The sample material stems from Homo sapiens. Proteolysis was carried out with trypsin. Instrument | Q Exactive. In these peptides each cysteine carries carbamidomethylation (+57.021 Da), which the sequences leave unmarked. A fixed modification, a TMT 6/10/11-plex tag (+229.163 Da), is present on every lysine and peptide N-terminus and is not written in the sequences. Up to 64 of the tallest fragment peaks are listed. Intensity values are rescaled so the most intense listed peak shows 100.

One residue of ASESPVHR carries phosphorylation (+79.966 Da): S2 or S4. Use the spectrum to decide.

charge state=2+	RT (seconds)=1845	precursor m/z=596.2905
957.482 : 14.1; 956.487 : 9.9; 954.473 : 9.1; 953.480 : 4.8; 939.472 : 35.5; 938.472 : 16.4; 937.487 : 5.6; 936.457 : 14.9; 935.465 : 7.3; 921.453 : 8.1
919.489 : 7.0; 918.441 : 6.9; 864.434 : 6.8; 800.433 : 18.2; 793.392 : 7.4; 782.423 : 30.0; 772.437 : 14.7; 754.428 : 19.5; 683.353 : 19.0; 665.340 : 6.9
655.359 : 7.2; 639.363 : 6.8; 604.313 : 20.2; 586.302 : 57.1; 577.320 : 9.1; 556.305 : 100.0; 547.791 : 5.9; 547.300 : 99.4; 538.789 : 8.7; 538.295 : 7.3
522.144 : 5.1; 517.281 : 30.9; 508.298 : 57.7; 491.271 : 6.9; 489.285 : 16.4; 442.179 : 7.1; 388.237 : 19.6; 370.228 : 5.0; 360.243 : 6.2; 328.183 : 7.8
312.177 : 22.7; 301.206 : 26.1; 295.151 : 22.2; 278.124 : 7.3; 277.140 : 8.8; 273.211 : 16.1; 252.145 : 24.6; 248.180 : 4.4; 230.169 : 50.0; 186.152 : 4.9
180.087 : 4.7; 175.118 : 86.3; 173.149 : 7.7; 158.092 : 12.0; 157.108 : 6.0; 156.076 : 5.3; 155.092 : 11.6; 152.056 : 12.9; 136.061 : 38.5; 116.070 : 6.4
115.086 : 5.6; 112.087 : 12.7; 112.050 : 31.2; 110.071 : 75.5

Assigned site S4: ASES[Phospho]PVHR. b_2+ at 388.237 and b_3+ at 517.281: consistent with S4, not with S2.

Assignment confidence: 99%
Identified fragments: y_1+ (175.118) | y_2+ (312.177) | y_4+ (508.298) | b_1+ (301.206) | b_2+ (388.237) | b_3+ (517.281) | y_1-H2O+ (157.108) | y_1-NH3+ (158.092) | y_2-NH3+ (295.151) | y_4-NH3+ (491.271) | y_5-H3PO4+ (577.320) | y_7-H3PO4+ (793.392) | b_2-H2O+ (370.228) | b_4-H3PO4+ (586.302) | b_5-H3PO4+ (683.353) | b_6-H3PO4+ (782.423) | b_7-H3PO4+ (919.489) | a_1+ (273.211) | a_2+ (360.243) | a_3+ (489.285) | parent-H3PO4++ (547.300) | Imm-H (110.071) | Imm-R-NH3 (112.087) | tag ion (230.169)